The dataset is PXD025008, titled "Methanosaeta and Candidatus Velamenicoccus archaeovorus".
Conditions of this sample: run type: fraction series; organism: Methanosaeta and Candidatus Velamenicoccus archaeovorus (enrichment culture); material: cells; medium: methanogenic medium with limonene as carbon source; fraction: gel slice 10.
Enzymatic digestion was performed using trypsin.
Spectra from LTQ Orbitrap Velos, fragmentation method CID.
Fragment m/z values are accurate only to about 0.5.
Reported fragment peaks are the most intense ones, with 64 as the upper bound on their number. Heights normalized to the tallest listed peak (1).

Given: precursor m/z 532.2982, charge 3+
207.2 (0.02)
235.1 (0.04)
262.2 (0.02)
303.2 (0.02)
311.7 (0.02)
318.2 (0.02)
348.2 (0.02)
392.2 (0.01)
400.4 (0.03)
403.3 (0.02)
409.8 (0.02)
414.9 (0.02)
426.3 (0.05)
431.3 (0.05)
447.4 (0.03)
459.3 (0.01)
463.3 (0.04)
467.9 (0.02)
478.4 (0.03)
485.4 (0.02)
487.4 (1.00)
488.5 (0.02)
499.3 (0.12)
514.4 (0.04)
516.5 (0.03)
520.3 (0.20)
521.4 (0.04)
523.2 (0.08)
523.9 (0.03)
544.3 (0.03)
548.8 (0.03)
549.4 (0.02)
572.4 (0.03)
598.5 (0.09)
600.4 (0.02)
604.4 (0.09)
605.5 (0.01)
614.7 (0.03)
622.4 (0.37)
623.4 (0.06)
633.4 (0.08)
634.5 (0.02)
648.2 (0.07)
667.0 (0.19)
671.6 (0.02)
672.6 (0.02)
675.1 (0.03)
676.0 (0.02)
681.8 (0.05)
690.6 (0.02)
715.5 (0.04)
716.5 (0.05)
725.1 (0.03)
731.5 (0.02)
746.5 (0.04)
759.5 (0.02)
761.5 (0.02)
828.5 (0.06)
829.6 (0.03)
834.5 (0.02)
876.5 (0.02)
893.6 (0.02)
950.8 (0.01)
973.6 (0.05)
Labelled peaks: 303.2 = y3 +GVK, 400.4 = y4 +P, 973.6 = y9, 487.4 = y9^2+, 426.3 = b5, 622.4 = b7 +PV, 834.5 = b9 +PD, 725.1 = b15^2+, 604.4 = b7-H2O, 499.3 = y5 or b10^2+, 598.5 = y6 or b12^2+, 605.5 = b7-H2O M+1, 623.4 = b7 M+1
Proposed peptide: PAVSAPVPDYVVPGVK, confident
Modified residues: none | Calculated mass: 1593.8766 Da | Mass error: -2.4 ppm | Share of listed intensity explained: 51% | Backbone bonds with an ion: 6 of 15 | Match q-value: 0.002 | Neutral mass: 1593.873 Da | Order not shown by the fragments: P1-A5, P6-V7, P8-D9, Y10-V12, G14-V15